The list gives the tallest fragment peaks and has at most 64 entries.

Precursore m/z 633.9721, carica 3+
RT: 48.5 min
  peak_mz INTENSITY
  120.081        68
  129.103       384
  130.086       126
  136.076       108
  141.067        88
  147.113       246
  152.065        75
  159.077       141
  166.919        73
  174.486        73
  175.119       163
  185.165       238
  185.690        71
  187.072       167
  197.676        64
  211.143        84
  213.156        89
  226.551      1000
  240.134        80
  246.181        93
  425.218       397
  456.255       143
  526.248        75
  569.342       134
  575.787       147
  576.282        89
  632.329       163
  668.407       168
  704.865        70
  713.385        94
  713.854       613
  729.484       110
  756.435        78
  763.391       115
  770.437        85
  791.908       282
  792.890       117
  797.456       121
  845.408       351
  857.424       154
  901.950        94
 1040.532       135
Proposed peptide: GEMGVYLVSDGSNRPYR, 0.99
PTMs: none
Formula: C81H126N24O27S
Calculated monoisotopic mass: 1898.8945 Da
Precursor mass error: -0.0 ppm
Intensity explained: 36%
Annotation:
mz,ion
713.854,y(12) 2+
425.218,y(7) 2+
791.908,y(14) 2+
187.072,b(2)
175.119,y(1)
632.329,y(11) 2+
857.424,y(15) 2+
575.787,y(10) 2+
159.077,a(2)
763.391,y(13) 2+
136.076,imm Y
526.248,y(9) 2+
704.865,y(12)-H2O 2+
Likely also present: RAIDLVENEKGTVIIVK (3+), giving y(1) 147.113, y(2) 246.181, b(4) 456.255, b(5) 569.342, b(6) 668.407, y(7) 729.484, b(7) 797.456, b(9) 1040.532

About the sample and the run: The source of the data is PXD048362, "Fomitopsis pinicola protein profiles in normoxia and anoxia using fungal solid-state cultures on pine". Biological source: Fomitopsis pinicola. Enzyme used for proteolysis: trypsin. The instrument was Orbitrap Exploris 480.